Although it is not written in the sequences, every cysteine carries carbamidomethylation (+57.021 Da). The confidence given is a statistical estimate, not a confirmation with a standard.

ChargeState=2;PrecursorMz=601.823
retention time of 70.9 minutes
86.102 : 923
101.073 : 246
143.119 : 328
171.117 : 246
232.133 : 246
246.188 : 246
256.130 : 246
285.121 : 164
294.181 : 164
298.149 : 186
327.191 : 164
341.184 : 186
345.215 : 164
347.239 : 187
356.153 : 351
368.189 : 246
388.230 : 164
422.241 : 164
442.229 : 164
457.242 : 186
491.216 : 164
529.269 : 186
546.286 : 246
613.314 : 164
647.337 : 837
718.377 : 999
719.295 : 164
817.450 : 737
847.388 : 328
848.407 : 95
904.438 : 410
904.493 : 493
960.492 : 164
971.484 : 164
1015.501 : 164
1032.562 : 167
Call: GIQSVATNSIGR
Posterior probability: 0.90
Runners-up: none
PTMs: none
Elemental formula: C49H87N17O18
Matched intensity: 40%
Backbone bonds with an ion: 5 of 11
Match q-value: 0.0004
Measured neutral mass: 1201.631 Da
Residues whose order the peaks leave open: G1-I2, T7-R12
Assigned peaks:
143.119: a2
368.189: b4-H2O
529.269: y5-NH3
647.337: y6
718.377: y7
817.450: y8
904.493: y9
1015.501: y10-NH3
1032.562: y10

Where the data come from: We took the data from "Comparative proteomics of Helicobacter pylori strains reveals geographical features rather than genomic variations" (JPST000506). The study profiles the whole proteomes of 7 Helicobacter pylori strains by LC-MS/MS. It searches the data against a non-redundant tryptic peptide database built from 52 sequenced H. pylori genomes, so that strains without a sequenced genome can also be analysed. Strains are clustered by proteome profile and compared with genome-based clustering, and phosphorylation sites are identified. The sample: organism: Helicobacter pylori. Enzymatic digestion was performed using trypsin.